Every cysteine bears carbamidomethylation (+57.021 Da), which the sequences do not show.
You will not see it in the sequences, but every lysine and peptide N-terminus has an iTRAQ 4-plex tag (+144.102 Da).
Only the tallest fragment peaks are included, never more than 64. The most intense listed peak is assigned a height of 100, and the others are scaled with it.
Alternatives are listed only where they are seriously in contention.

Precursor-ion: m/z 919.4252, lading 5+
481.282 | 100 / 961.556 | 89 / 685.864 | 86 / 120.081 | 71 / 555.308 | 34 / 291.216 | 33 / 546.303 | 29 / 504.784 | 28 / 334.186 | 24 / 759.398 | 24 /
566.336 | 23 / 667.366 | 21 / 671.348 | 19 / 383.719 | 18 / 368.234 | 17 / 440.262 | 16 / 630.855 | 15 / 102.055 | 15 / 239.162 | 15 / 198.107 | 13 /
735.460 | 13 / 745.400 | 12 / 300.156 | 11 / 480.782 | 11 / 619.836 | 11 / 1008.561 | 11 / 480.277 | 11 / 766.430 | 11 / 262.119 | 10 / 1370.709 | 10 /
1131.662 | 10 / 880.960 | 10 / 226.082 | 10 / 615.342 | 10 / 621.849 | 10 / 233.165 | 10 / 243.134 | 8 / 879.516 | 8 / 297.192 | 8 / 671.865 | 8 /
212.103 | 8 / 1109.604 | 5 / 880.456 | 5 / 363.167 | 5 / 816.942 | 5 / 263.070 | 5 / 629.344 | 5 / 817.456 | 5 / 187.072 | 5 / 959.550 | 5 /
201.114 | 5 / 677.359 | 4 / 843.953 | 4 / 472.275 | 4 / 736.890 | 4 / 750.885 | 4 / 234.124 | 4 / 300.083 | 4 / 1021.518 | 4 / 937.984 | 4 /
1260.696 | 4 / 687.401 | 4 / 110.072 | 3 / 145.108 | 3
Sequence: RPPGDVLETFNFLENADDS[+79.9663]DEEENDM[+15.9949]IEGIPEGKDK
Match probability: 90%
Elemental formula: C184[13C]9H299N47[15N]3O75PS
Calculated mass: 4592.0791 Da
Precursor mass error: +2.3 ppm
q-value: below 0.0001
Protein's organism: Mus musculus
Order not shown by the fragments: R1-D5, F10-N11, L13-E14, N15-M26, G29-I30, P31-E32, G33-D35
Annotation:
ion	m/z
Imm-E	102.06
Imm-F	120.08
intact tag	145.11
AD internal	187.07
FN-CO internal	234.12
LE internal	243.13
FN internal	262.12
DM[+15.9949] internal	263.07
y1	291.22
IEG internal	300.16
b5(2+)	334.19
TFN internal	363.17
y4(2+)	368.23
b6(2+)	383.72
b7(2+)	440.26
y6-H2O(2+)	472.28
y6(2+)	481.28
b8(2+)	504.78
b9-H2O(2+)	546.30
b9(2+)	555.31
y8(2+)	566.34
b10-H2O(2+)	619.84
y9-H2O(2+)	621.85
y9(2+)	630.86
b5	667.37
PEGKD internal	671.35
b11(2+)	685.86
y10(2+)	687.40
y4	735.46
b12-NH3(2+)	750.89
b12(2+)	759.40
b6	766.43
b7	879.52
b14(2+)	880.46
b14(2+) iso1	880.96
y6	961.56
b8	1008.56
b17-H2O(2+)	1021.52
b9	1109.60
y8	1131.66
y9	1260.70
b11	1370.71

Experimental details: The sample was sourced from Mus musculus. Conditions of this sample: material: primary astrocytes; extract: singly phosphorylated peptides; fraction: 2. The proteins underwent trypsin digestion. The peptides were measured on Q Exactive.